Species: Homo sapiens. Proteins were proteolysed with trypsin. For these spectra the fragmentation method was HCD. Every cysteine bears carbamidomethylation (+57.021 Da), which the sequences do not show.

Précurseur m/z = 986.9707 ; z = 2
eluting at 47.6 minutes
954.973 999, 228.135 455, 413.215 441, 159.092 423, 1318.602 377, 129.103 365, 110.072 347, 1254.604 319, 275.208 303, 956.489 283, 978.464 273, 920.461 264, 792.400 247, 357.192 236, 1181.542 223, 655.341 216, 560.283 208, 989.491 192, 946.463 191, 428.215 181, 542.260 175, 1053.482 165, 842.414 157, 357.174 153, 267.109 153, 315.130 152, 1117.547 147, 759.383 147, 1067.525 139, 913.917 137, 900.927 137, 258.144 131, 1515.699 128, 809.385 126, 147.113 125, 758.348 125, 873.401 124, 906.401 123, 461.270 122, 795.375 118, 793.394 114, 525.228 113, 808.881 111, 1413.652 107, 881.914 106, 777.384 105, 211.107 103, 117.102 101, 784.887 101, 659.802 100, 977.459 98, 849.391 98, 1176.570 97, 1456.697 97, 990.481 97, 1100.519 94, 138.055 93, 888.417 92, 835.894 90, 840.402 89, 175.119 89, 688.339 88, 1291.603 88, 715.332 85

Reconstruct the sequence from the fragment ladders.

Since the precursor at m/z 986.9707 has charge 2+, its neutral mass is 1971.927 Da.

y series | from C-terminus | start H2O + H+ (19.018):
y1 147.113: +128.095 = K
y3 413.215: +266.102 = a mass that would fit E + H
y4 560.283: +147.068 = F
y5 688.339: +128.056 = Q
y6 759.383: +71.044 = A
y7 906.401: +147.018 = M(+15.99)
y8 1053.482: +147.081 = F
y9 1181.542: +128.060 = Q
y10 1318.602: +137.060 = H
Whole peptide (MH+) minus the last y ion: 654.33 = a gap, left open

We read the b series from the N-terminus, starting from a proton (1.007):
b2 228.135: +227.128 = a mass that would fit A + R, or L/I + N, or Q + V
b3 357.174: +129.039 = E
b4 428.215: +71.041 = A
b5 542.260: +114.045 = N
b6 655.341: +113.081 = L/I
b7 792.400: +137.059 = H
b8 920.461: +128.061 = Q
b9 1067.525: +147.064 = F
b 1413.652: +346.127 = a mass that would fit C(+57.02) + W

The steps fix <227.128>EANLHQFM[Oxidation]AQF<266.102>K, where a mass stands for residues that they leave open. Any L could be I.

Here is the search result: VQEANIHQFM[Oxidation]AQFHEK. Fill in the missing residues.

The gap of 227.128 is VQ, calculated 227.127.
The gap of 266.102 is HE, calculated 266.102.
The whole peptide comes to 1971.926 Da, against 1971.927 measured.

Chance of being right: 0.99
Interpreted peaks:
  110.072 immonium H
  129.103 y1-18
  147.113 y1
  211.107 b2-17
  228.135 b2
  258.144 y2-18
  267.109 internal HE
  315.130 internal EAN
  357.174 b3
  413.215 y3
  428.215 b4
  525.228 b5-17
  542.260 b5
  560.283 y4
  655.341 b6
  659.802 y10(2+)
  688.339 y5
  759.383 y6
  792.400 b7
  808.881 y13(2+)
  809.385 y13(2+) isotope
  840.402 b14-18(2+)
  842.414 y7-64
  849.391 b14(2+)
  873.401 y14(2+)
  888.417 y7-18
  906.401 y7
  913.917 b15(2+)
  920.461 b8
  954.973 precursor-64(2+)
  978.464 precursor-17(2+)
  1053.482 y8
  1067.525 b9
  1117.547 y9-64
  1181.542 y9
  1254.604 y10-64
  1318.602 y10
  1413.652 b12